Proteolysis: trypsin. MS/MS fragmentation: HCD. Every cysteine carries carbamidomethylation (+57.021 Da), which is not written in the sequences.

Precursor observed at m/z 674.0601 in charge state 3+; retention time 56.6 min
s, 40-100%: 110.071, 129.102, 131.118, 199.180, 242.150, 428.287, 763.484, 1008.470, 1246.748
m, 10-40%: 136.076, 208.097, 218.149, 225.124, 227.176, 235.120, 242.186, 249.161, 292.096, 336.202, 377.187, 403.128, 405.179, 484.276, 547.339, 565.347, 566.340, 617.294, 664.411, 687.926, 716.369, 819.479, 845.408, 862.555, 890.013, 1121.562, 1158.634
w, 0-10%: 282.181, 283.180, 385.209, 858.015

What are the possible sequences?
LQGSM[Oxidation]LKPSSLVVVHPLAK
Confidence in the match: secure, 99%

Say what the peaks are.
y4 = 428.287; y12 = 1246.748; y7 = 763.484; y1-H2O = 129.102; b2 = 242.150; imm. H = 110.071; int. GSM[Oxidation] = 292.096; y5 = 565.347; y8 = 862.555; y6 = 664.411; b2-NH3 = 225.124; y17(2+) = 890.013; y2 = 218.149; int. HP = 235.120; int. GSM[Oxidation]L = 405.179; int. LK = 242.186; y13(2+) = 687.926; y11-H2O(2+) = 566.340; int. VVH = 336.202; int. PSSLV = 484.276; b11 = 1158.634; y17-CH4SO(2+) = 858.015; int. PSSL = 385.209; y5(2+) = 283.180; int. PLA = 282.181

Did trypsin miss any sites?
Missed cleavages: none.